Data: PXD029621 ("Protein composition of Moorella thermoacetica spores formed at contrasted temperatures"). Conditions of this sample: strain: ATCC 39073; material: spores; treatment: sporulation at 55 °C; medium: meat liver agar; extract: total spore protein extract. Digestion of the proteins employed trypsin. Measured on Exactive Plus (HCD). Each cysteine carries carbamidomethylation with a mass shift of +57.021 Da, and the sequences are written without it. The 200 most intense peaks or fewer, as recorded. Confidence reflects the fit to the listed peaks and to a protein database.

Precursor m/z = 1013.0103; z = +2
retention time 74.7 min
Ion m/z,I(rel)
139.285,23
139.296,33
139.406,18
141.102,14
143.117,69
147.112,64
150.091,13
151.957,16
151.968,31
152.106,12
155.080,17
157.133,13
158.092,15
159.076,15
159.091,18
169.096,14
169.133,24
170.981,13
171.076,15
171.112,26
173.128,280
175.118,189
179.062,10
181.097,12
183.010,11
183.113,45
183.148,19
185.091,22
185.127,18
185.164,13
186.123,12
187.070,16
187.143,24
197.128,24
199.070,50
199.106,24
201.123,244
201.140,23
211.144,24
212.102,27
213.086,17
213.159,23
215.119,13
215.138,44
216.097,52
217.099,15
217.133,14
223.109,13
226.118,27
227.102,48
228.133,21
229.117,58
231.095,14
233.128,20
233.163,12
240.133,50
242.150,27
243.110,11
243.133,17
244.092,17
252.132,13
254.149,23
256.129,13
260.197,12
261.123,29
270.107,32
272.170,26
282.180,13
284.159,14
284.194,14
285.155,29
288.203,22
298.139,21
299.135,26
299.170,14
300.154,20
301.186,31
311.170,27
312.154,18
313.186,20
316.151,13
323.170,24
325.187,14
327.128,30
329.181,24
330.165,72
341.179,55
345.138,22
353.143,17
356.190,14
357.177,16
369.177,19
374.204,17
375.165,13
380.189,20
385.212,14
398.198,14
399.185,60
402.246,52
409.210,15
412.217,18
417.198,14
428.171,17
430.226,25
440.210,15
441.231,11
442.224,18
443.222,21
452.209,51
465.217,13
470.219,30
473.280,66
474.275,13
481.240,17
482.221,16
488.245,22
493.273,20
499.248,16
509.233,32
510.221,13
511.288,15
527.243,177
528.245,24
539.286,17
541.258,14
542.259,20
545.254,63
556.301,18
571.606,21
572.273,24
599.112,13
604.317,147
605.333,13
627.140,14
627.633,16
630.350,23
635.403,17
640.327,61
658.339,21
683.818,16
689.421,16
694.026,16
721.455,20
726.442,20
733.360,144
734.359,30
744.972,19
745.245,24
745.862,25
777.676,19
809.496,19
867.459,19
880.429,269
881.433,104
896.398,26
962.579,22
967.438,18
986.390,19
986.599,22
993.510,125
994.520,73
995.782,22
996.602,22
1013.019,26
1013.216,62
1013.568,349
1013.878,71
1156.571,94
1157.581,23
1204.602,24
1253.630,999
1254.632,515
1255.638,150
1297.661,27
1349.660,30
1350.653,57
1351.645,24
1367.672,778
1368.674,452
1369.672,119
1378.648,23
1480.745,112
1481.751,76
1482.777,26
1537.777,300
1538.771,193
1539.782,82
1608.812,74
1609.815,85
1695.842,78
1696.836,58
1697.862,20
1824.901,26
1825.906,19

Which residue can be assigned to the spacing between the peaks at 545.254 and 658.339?
The observed gap, 113.085, agrees with the residue mass of leucine or isoleucine (L/I), 113.084.

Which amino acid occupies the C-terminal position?
That is arginine (R).

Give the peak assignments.
143.117 int. GI-28; 158.092 y_1-17; 159.076 int. SA; 171.112 int. GI; 173.128 a_2; 175.118 y_1; 183.113 b_2-18; 201.123 b_2; 212.102 int. NP; 216.097 int. SAG; 217.099 int. SAG iso1; 228.133 int. IN; 229.117 int. VE; 233.128 int. PY-28; 242.150 int. AGI; 261.123 int. PY; 285.155 int. GIN; 288.203 y_2; 298.139 int. VES-18; 299.170 int. ANI; 312.154 b_3-18; 316.151 int. VES; 325.187 int. INP; 329.181 int. SAGI; 330.165 b_3; 345.138 int. ESAG; 356.190 int. AGIN; 374.204 int. PYL; 375.165 int. NPY; 385.212 y_3-17; 399.185 b_4-18; 402.246 y_3; 417.198 b_4; 470.219 b_5-18; 473.280 y_4; 488.245 int. INPY; 527.243 b_6-18; 528.245 b_6-18 iso1; 545.254 b_6; 604.317 y_5; 640.327 b_7-18; 658.339 b_7; 733.360 y_6; 734.359 y_6 iso1; 880.429 y_7; 881.433 y_7 iso1; 993.510 y_8; 994.520 y_8 iso1; 1156.571 y_9; 1157.581 y_9 iso1; 1253.630 y_10; 1254.632 y_10 iso1; 1255.638 y_10 iso2; 1349.660 y_11-18; 1350.653 y_11-17; 1351.645 y_11-17 iso1; 1367.672 y_11; 1368.674 y_11 iso1; 1369.672 y_11 iso2; 1480.745 y_12; 1481.751 y_12 iso1; 1537.777 y_13; 1538.771 y_13 iso1; 1539.782 y_13 iso2; 1608.812 y_14; 1609.815 y_14 iso1; 1695.842 y_15; 1696.836 y_15 iso1; 1824.901 y_16; 1825.906 y_16 iso1

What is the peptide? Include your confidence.
  TVESAGINPYLFEMANIR	99%

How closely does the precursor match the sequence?
The error is +1.2 ppm relative to the theoretical m/z of 1013.0091.